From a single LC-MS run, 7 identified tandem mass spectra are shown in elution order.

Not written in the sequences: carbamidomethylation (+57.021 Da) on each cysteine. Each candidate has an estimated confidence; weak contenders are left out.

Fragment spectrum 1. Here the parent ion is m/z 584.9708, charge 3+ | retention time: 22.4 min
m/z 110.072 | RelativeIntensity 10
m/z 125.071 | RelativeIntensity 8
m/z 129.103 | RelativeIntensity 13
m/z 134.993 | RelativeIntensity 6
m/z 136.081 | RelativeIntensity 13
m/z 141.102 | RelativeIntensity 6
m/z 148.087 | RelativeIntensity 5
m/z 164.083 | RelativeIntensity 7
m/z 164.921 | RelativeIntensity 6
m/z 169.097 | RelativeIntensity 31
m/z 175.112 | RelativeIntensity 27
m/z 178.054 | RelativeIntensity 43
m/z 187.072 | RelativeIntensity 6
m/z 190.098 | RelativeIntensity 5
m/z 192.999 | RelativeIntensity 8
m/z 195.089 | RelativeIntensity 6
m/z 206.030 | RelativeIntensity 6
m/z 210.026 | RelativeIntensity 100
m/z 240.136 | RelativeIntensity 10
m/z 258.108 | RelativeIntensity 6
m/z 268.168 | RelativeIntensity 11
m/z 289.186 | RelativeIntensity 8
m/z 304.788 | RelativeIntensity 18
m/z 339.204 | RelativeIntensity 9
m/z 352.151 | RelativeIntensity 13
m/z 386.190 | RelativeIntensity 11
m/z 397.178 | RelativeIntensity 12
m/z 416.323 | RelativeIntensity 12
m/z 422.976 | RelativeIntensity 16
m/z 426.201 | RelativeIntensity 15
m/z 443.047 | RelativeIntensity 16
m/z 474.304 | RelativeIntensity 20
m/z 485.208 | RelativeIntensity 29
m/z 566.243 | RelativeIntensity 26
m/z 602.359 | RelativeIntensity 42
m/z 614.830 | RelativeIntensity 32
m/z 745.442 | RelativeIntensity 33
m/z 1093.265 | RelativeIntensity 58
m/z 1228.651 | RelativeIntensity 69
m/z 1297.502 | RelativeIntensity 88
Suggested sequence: ADAPAVAGGGGGGAAAGAGKKAA
Confidence: 90%
Molecular formula: C72H121N25O26
Explained intensity: 27%
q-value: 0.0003
Observed mass: 1751.891 Da
Matched peaks:
y3 289.186
y5 474.304
y7 602.359
y17 1228.651
y17²⁺ 614.830
b2 187.072
b3 258.108
b5 426.201
internal APA 240.136
internal PAV 268.168
internal APAV 339.204

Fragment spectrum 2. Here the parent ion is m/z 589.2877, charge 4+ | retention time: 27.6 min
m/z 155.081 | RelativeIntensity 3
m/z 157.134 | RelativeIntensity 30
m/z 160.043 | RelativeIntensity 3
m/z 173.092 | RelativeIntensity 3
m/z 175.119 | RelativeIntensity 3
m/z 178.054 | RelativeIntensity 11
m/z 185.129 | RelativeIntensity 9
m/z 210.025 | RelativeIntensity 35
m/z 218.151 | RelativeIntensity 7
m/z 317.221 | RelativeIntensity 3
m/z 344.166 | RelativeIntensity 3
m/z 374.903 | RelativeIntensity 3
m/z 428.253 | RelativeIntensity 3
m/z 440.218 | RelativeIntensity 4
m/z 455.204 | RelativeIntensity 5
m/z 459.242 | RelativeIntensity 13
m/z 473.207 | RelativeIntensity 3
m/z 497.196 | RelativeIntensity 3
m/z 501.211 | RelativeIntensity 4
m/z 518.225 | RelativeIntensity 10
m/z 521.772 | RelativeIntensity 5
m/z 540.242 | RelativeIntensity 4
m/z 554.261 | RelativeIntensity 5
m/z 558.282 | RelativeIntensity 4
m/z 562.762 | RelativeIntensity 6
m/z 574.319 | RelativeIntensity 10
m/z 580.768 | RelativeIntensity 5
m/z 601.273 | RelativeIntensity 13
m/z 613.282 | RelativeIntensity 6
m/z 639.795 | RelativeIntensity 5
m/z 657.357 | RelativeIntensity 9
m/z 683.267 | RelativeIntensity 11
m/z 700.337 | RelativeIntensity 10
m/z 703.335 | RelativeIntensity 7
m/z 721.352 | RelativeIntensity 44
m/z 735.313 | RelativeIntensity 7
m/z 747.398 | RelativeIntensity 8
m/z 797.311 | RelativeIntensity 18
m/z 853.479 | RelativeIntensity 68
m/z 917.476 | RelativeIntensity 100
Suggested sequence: AIATEEHDNKQAEPVM[Oxidation]EQVAK
Confidence: 90%
Molecular formula: C98H160N28O37S
Explained intensity: 66%
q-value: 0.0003
Observed mass: 2353.122 Da
Matched peaks:
y2 218.151
y3 317.221
y5 574.319
y6 721.352
y8 917.476
y8²⁺ 459.242
y18³⁺ 700.337
b2 185.129
y4-NH3 428.253
y6-CH4SO 657.357
y6-H2O 703.335
y8-CH4SO 853.479
a2 157.134
internal AT-H2O 155.081
internal AT 173.092
internal PVM[Oxidation] 344.166
internal EPVM[Oxidation] 473.207
internal TEEH 497.196

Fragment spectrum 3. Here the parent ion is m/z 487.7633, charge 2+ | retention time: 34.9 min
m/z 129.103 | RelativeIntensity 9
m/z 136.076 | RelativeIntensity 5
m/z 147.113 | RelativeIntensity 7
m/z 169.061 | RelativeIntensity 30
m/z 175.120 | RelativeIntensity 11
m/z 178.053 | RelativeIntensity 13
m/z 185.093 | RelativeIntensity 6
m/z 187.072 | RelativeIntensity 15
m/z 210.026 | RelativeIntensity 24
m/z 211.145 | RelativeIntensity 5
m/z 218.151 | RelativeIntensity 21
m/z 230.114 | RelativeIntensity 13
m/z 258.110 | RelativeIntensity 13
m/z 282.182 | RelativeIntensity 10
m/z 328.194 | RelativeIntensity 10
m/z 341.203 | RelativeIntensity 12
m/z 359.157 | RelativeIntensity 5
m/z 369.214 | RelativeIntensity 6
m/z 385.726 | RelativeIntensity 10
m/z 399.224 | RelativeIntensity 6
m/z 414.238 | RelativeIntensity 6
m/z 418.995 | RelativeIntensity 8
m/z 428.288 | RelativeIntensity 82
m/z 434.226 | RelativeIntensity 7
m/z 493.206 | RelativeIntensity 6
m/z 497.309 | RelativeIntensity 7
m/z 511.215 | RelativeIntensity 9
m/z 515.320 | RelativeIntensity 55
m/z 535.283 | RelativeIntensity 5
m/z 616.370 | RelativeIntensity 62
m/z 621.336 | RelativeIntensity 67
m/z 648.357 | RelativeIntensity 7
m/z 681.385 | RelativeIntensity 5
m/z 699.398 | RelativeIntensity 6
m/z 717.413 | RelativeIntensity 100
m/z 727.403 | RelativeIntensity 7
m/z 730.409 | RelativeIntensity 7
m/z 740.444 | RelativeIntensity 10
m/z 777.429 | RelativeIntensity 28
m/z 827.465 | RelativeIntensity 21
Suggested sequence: [Acetyl]-SGATTSPLAK
Confidence: 99%
Molecular formula: C41H71N11O16
Explained intensity: 66%
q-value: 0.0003
Observed mass: 973.512 Da
Matched peaks:
y1 147.113
y2 218.151
y4 428.288
y5 515.320
y6 616.370
y7 717.413
b2 187.072
b3 258.110
b4 359.157
y1-H2O 129.103
y5-H2O 497.309
y8-H2O²⁺ 385.726
y9-H2O 827.465
y9-H2O²⁺ 414.238
b2-H2O 169.061
a3 230.114
internal SP 185.093
internal PL 211.145
internal PLA 282.182
internal SPLA 369.214
internal TSPL 399.224

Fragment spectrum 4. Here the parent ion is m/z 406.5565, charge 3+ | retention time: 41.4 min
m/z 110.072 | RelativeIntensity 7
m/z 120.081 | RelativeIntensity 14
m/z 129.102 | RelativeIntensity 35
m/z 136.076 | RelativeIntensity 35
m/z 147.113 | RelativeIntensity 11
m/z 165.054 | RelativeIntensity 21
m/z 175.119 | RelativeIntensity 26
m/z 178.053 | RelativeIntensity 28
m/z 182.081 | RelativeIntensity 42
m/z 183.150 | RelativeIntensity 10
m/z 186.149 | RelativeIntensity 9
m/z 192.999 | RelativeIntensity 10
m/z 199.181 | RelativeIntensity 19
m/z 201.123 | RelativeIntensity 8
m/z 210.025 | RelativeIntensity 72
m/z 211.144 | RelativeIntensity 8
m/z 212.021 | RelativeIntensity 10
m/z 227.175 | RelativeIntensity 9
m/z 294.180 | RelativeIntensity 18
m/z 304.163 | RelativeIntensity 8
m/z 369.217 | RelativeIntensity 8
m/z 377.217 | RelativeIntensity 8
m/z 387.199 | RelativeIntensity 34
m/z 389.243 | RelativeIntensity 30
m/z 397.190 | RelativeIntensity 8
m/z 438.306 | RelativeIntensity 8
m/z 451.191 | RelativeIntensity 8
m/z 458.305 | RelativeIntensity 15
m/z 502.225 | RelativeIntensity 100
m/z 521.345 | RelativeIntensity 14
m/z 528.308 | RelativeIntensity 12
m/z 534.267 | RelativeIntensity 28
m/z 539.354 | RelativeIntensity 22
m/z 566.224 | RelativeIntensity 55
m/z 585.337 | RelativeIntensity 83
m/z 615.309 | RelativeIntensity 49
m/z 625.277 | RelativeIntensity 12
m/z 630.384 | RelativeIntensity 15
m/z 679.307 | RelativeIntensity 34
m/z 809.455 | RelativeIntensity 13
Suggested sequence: KVPITLDM[Oxidation]ER
Confidence: 99%
Molecular formula: C52H92N14O17S
Explained intensity: 38%
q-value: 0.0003
Observed mass: 1216.648 Da
Matched peaks:
y1 175.119
y2 304.163
y3 451.191
y4 566.224
y5 679.307
b4 438.306
b5 539.354
y3-CH4SO 387.199
y4-CH4SO 502.225
y5-CH4SO 615.309
b2-NH3 211.144
b5-H2O 521.345

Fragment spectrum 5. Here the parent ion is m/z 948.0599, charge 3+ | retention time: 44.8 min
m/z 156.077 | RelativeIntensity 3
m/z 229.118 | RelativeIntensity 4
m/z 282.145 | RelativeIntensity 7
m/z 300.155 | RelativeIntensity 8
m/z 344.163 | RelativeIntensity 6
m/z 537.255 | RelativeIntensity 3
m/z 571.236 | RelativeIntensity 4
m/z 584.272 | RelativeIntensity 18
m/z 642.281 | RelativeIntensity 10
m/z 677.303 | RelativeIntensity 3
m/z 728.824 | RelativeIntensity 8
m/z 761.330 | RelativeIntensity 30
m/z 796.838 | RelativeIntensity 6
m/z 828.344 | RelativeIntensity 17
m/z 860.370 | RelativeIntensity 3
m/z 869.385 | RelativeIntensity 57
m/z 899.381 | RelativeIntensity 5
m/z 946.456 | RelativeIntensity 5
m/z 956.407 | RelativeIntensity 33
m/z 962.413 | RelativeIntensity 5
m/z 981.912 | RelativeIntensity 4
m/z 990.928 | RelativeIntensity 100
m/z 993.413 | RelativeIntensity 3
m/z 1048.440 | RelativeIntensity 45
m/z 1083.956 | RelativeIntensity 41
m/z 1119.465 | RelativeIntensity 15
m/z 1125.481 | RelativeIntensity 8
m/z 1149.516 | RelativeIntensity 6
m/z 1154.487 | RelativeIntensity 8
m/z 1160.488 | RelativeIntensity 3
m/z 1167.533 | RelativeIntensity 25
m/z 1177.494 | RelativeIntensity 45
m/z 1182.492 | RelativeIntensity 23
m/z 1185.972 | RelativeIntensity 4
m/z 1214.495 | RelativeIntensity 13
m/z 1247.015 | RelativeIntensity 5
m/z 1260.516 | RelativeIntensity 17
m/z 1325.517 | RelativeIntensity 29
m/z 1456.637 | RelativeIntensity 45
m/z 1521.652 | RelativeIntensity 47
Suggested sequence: GVEEGGM[Oxidation]ADGGEPSAEADGVGESEYRDR
Confidence: 90%
Molecular formula: C112H172N34O51S
Explained intensity: 53%
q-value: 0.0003
Observed mass: 2841.158 Da
Matched peaks:
y10 1167.533
y10²⁺ 584.272
y12²⁺ 677.303
y16²⁺ 869.385
y18²⁺ 962.413
y19²⁺ 990.928
y20²⁺ 1048.440
y21²⁺ 1083.956
y24²⁺ 1214.495
y10-H2O 1149.516
y16-H2O²⁺ 860.370
y19-H2O²⁺ 981.912
y24-CH4SO²⁺ 1182.492
b27-H2O²⁺ 1325.517
internal VE 229.118
internal PSAEAD 571.236

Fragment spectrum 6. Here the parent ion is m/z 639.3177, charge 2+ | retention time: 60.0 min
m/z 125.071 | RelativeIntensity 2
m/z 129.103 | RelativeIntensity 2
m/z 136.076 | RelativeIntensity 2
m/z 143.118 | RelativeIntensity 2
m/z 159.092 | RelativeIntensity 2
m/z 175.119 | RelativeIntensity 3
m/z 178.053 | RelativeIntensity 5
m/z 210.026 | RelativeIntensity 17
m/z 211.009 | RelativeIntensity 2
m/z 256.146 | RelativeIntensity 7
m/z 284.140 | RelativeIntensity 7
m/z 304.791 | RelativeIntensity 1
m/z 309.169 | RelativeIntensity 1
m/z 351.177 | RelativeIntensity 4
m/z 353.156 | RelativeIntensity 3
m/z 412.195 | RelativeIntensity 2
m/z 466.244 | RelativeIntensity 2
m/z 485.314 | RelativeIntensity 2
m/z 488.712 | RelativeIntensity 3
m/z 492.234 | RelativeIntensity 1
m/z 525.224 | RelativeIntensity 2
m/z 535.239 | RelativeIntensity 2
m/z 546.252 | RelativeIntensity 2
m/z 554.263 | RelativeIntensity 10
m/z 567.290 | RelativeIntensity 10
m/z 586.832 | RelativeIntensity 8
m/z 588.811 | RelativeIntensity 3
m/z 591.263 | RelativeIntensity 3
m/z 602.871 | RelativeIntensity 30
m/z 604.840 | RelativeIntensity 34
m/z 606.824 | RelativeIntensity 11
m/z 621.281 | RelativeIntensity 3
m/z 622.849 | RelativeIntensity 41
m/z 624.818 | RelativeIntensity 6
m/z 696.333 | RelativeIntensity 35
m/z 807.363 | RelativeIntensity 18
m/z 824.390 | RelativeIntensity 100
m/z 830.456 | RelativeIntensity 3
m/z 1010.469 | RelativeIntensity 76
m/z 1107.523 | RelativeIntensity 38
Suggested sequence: VAPWQETQYR
Confidence: 99%
Molecular formula: C58H84N16O17
Explained intensity: 62%
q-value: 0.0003
Observed mass: 1276.621 Da
Matched peaks:
y1 175.119
y3 466.244
y4 567.290
y5 696.333
y6 824.390
y7 1010.469
y8 1107.523
y8²⁺ 554.263
y6-NH3 807.363
a2 143.118
internal PW-CO 256.146
internal PW 284.140
Imm-Y 136.076
Imm-W 159.092

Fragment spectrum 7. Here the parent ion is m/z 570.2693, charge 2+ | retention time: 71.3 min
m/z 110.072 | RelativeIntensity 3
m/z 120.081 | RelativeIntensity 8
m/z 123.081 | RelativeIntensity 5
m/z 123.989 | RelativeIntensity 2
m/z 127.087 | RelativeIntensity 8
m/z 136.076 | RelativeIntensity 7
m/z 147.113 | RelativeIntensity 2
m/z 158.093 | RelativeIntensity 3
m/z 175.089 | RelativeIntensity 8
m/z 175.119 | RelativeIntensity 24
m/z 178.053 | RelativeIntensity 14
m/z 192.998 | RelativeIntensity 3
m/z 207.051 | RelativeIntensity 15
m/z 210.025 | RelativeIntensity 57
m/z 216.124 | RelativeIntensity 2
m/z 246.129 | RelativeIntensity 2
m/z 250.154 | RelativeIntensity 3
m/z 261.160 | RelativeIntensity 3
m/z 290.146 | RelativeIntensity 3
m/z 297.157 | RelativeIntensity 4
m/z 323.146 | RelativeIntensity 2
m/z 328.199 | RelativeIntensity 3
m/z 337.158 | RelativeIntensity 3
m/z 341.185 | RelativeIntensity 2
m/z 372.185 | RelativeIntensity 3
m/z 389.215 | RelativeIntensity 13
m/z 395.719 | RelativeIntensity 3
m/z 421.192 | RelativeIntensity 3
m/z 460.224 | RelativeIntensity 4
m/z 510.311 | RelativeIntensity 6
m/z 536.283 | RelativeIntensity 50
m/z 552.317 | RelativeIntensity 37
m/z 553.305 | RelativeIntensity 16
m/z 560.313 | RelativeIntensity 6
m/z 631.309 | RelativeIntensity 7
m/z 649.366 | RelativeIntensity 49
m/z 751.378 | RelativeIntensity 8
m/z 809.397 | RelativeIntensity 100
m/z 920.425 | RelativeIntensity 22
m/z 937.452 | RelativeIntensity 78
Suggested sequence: AMQCLFVDR
Confidence: 99%
Molecular formula: C48H78N14O14S2
Explained intensity: 63%
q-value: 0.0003
Observed mass: 1138.524 Da
Matched peaks:
y1 175.119
y2 290.146
y3 389.215
y4 536.283
y5 649.366
y6 809.397
y7 937.452
y1-NH3 158.093
y3-NH3 372.185
y7-NH3 920.425
y7-H2O²⁺ 460.224
a2 175.089
internal LF 261.160
internal CLF 421.192
Imm-F 120.081

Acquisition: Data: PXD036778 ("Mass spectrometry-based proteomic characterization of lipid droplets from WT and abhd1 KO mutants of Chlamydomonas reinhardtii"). The sample was obtained from Chlamydomonas reinhardtii. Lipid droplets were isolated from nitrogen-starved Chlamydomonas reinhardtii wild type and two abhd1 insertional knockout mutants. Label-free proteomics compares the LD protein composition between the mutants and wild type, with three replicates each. Recorded for this sample: material: isolated lipid droplets; treatment: nitrogen starvation; genotype: abhd1-1 knockout. Protease for the digest: trypsin. MS instrument: Q Exactive HF.